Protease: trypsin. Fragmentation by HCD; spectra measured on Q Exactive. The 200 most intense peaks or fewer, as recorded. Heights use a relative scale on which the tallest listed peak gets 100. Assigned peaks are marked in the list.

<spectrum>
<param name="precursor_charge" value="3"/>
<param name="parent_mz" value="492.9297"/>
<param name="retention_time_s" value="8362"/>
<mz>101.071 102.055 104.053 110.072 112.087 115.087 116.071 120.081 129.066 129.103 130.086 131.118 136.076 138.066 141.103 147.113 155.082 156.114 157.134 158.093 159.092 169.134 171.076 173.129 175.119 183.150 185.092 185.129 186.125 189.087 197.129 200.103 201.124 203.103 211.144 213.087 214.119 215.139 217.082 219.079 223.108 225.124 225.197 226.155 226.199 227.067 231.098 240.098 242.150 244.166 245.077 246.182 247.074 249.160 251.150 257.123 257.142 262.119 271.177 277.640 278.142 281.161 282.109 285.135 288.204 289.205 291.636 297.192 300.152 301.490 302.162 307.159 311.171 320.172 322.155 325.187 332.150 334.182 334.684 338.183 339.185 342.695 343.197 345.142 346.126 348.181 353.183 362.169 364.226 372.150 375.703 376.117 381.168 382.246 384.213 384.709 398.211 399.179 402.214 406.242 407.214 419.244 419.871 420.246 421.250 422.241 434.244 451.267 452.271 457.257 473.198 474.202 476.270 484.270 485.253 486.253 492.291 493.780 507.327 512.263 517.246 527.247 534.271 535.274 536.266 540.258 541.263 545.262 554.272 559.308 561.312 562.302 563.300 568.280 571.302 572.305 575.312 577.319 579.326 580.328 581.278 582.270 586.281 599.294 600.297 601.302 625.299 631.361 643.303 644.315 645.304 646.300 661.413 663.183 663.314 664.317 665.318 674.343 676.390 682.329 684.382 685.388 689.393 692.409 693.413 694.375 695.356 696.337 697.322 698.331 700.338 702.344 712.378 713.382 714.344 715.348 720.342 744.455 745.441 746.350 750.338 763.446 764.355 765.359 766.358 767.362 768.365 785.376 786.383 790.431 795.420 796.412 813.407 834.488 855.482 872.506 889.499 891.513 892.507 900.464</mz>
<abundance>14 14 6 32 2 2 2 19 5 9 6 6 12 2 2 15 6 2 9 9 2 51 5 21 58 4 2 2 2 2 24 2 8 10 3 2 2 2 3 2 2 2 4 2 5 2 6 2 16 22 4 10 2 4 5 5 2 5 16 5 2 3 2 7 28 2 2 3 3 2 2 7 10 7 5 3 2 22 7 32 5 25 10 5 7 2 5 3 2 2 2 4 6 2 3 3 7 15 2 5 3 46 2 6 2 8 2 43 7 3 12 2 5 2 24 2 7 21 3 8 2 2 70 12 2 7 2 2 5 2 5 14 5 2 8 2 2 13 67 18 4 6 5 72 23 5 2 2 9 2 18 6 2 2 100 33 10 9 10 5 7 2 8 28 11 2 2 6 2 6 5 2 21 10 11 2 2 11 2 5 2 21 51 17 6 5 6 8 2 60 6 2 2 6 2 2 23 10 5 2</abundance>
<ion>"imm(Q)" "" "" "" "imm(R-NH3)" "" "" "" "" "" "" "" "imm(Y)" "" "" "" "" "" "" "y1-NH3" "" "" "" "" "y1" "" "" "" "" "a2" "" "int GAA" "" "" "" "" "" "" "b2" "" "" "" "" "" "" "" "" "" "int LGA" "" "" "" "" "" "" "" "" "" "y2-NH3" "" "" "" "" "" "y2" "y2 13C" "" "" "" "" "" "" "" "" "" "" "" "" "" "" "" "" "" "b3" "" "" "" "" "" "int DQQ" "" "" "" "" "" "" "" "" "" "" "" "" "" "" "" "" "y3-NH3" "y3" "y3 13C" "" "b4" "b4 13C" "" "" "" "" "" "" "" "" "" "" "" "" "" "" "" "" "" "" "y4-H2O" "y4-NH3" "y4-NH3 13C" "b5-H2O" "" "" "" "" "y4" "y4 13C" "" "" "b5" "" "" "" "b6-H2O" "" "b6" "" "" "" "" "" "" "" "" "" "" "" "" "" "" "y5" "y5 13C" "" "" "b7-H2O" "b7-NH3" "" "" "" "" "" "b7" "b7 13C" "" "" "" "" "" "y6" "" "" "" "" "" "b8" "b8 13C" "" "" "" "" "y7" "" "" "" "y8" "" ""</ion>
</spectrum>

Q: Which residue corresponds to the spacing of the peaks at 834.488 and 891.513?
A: gap=57.025; residue=glycine (G); residue mass=57.021

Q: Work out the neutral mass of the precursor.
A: 1475.767 Da, where the mass equals 3 times (m/z − 1.00728).

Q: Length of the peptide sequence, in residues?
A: Residues: 13.

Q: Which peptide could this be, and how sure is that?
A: TDQQLGAALQYLR
Certainty: 0.99

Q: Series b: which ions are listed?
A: b2, b3, b4, b5, b6, b7 and b8.

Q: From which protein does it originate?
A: Glutamine--tRNA ligase (RCJMB04_22h1, Q5F3C0, Gallus gallus), residues 89 to 101 (other genes whose proteins hold it: 1).

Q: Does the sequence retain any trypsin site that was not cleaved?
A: Missed cleavages: none.